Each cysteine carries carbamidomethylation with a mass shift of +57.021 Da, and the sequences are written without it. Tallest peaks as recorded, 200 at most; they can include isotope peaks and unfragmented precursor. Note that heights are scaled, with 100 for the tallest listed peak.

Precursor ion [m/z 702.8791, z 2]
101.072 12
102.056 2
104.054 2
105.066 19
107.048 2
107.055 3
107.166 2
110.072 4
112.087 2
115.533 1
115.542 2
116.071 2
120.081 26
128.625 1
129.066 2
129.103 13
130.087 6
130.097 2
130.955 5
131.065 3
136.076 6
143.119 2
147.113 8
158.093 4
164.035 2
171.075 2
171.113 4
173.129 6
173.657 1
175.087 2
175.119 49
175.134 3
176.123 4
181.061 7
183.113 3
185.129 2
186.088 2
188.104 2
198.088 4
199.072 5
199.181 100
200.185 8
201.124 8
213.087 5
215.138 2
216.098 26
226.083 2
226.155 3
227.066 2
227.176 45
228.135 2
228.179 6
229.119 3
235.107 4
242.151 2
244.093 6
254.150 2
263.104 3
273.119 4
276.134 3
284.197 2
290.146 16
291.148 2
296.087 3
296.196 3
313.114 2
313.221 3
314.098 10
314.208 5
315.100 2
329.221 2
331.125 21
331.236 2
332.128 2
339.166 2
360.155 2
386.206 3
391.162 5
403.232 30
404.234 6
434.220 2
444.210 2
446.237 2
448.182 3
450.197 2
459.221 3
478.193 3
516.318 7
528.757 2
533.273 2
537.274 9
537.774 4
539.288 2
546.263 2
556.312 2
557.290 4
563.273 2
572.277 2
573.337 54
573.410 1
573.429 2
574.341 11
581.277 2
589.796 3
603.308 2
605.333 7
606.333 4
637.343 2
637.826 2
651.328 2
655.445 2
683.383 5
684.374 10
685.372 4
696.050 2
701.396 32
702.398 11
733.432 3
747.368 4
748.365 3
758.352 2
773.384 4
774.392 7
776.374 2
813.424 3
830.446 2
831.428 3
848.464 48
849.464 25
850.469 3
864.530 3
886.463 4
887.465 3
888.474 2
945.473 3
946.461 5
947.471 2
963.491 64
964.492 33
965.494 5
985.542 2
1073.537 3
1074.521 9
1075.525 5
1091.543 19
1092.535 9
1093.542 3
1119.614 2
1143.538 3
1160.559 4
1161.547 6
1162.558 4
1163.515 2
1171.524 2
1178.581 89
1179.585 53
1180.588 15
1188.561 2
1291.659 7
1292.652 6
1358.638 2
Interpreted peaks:
101.072 immonium Q
112.087 immonium R-NH3
120.081 immonium F
143.119 GI-CO internal
158.093 y1-NH3
171.113 GI internal
173.129 LS-CO internal
175.119 y1
176.123 y1 iso1
183.113 LS-H2O internal
186.088 QG internal
188.104 SQ-CO internal
198.088 SQ-H2O internal
199.181 a2
200.185 a2 iso1
201.124 LS internal
216.098 SQ internal
227.176 b2
228.179 b2 iso1
229.119 LD internal
235.107 DF-CO internal
244.093 QD internal
263.104 DF internal
273.119 y2-NH3
276.134 FQ internal
284.197 GIL internal
290.146 y2
291.148 y2 iso1
296.196 b3-H2O
313.114 SQD-H2O internal
314.208 b3
331.125 SQD internal
332.128 SQD internal iso1
386.206 y3-NH3
391.162 QDF internal
403.232 y3
404.234 y3 iso1
444.210 LSQD internal
446.237 FQGI internal
448.182 DFQG internal
478.193 SQDF internal
516.318 y4
537.274 y9-H2O++
537.774 y9-H2O++ iso1
539.288 b5-H2O
556.312 y5-NH3
557.290 b5
573.337 y5
574.341 y5 iso1
581.277 y10-NH3++
589.796 y10++
637.826 y11-NH3++
683.383 y6-H2O
684.374 y6-NH3
685.372 y6-NH3 iso1
830.446 y7-H2O
848.464 y7
849.464 y7 iso1
850.469 y7 iso2
945.473 y8-H2O
946.461 y8-NH3
947.471 y8-NH3 iso1
963.491 y8
964.492 y8 iso1
965.494 y8 iso2
1073.537 y9-H2O
1074.521 y9-NH3
1075.525 y9-NH3 iso1
1091.543 y9
1161.547 y10-NH3
1162.558 y10-NH3 iso1
1178.581 y10
1179.585 y10 iso1
1180.588 y10 iso2
1291.659 y11
1292.652 y11 iso1
Best match: LLSQDFQGILDR
ID confidence: 99%
Mods: none; Theoretical neutral mass: 1403.7409 Da; Mass error: +2.0 ppm; Intensity explained: 76%; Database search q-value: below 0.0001; Observed mass: 1403.744 Da

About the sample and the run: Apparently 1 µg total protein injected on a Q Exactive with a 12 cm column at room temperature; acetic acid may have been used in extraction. The protease here was trypsin. Fragmentation: HCD.